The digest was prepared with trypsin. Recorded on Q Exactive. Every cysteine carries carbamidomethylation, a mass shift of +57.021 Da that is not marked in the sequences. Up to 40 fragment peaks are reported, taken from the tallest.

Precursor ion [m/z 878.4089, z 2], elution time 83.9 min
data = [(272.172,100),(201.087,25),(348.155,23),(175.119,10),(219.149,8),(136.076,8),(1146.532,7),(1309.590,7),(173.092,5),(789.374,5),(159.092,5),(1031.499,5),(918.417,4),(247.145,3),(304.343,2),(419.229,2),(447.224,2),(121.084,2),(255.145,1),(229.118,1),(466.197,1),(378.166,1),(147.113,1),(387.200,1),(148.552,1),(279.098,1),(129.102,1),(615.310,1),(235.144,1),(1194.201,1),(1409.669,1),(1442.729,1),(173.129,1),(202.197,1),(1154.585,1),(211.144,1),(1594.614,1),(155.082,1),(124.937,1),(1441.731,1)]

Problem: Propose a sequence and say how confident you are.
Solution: AEFVYDIESSLDDPR
Assignment confidence: secure

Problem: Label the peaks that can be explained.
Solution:
136.076  imm Y
173.092  a2
175.119  y1
201.087  b2
219.149  internal FV-CO
229.118  internal DI
247.145  internal FV
255.145  y2-NH3
272.172  y2
279.098  internal YD
348.155  b3
378.166  internal VYD
387.200  y3
419.229  a4
447.224  b4
615.310  y5
789.374  y7
918.417  y8
1031.499  y9
1146.532  y10
1309.590  y11

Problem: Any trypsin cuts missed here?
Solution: It has none.

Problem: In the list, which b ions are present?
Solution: b2, b3 and b4.